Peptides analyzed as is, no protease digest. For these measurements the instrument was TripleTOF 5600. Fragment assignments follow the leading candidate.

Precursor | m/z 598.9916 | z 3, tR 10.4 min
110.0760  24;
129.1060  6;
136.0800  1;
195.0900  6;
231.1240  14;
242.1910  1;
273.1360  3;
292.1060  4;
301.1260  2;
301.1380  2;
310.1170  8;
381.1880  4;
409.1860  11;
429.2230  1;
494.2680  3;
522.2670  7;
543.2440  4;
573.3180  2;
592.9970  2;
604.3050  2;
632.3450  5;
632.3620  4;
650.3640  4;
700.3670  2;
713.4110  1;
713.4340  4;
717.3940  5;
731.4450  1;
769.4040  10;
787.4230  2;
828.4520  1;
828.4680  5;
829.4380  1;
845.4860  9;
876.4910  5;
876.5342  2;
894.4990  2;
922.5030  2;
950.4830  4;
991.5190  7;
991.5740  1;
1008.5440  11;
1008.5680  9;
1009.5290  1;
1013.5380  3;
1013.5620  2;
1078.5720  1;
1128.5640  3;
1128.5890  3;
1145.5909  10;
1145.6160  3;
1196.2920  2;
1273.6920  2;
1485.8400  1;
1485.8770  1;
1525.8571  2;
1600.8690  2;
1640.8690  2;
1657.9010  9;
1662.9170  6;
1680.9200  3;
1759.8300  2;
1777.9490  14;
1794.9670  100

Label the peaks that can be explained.
604.3050 is y5; 717.3940 is y6 +I; 845.4860 is y7 +K; 1008.5440 is y8 +Y; 1145.6160 is y9 +H; 573.3180 is y9++; 1273.6920 is y10 +K; 1485.8400 is y12 +VI; 1600.8690 is y13 +D; 1657.9010 is y14 +G; 195.0900 is b2 +HG; 310.1170 is b3 +D; 409.1860 is b4 +V; 522.2670 is b5 +I; 650.3640 is b6 +K; 787.4230 is b7 +H; 950.4830 is b8 +Y; 1078.5720 is b9 +K; 1662.9170 is b14; 700.3670 is y6-NH3; 828.4520 is y7-NH3; 991.5190 is y8-NH3; 1128.5890 is y9-NH3; 1640.8690 is y14-NH3; 292.1060 is b3-H2O; 632.3450 is b6-H2O; 769.4040 is b7-H2O; 381.1880 is a4; 592.9970 is prec-H2O+++; 1794.9670 is prec; 429.2230 is internal-KHY

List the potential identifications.
HGDVIKHYKIRSLDN
Assignment confidence: confident, 99%

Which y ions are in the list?
y5, y6, y7, y8, y9, y10, y12, y13 and y14.

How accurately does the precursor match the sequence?
Theoretical m/z 598.9918; mass error -0.4 ppm.

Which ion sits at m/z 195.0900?
Ion: b2. m/z: 195.0900. Corresponds to the first 2 residues (HG), charge 1+.

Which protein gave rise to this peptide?
Tyrosine-protein kinase Lyn (LYN, P07948), residues 176 to 190.